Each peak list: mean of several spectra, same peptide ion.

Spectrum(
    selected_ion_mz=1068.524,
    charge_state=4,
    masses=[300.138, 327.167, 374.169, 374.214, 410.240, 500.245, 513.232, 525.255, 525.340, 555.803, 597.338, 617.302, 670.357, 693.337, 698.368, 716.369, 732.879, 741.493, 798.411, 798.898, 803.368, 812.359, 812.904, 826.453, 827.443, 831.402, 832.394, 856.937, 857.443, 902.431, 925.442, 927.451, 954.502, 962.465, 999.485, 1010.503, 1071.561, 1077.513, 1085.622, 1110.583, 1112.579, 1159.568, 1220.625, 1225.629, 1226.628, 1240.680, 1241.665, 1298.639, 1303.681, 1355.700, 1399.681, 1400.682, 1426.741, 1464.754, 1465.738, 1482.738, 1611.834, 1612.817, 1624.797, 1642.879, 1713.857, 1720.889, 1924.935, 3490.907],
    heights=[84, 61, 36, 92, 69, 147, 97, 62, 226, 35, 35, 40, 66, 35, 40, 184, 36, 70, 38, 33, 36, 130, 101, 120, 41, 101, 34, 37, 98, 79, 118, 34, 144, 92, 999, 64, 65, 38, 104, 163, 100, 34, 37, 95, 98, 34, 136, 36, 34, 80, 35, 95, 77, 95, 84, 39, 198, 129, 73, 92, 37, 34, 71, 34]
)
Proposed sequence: PGAIGPYVQGVDLGSM[+15.9949]VFTSGQIPVC[+57.0215]PQTGEIPADVQDQAR
P(correct): 90%
Mods: oxidation on M16 and carbamidomethylation on C26; Monoisotopic mass: 4270.0675 Da; Share of listed intensity explained: 38%; Bonds covered: 10 of 40; From protein: Putative reactive intermediate deaminase TdcF (tdcF, P0AGL2); Protein's organism: Escherichia coli; Order taken from the database: P1-C26, P27-Q28, G30-E31, Q37-D38, Q39-R41
Ion assignments: 374.214 -> y3+, 617.302 -> y5+, 716.369 -> y6+, 831.402 -> y7+, 902.431 -> y8+, 999.485 -> y9+, 500.245 -> y9++, 1112.579 -> y10+, 1298.639 -> y12+, 1399.681 -> y13+, 1624.797 -> y15+, 812.904 -> y15++, 698.368 -> y6-H2O+, 327.167 -> internal-PQT, 374.169 -> internal-TSGQ, 513.232 -> internal-PQTGE, 832.394 -> y7+ M+1

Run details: Sample: Escherichia coli. Fragmentation technique: HCD.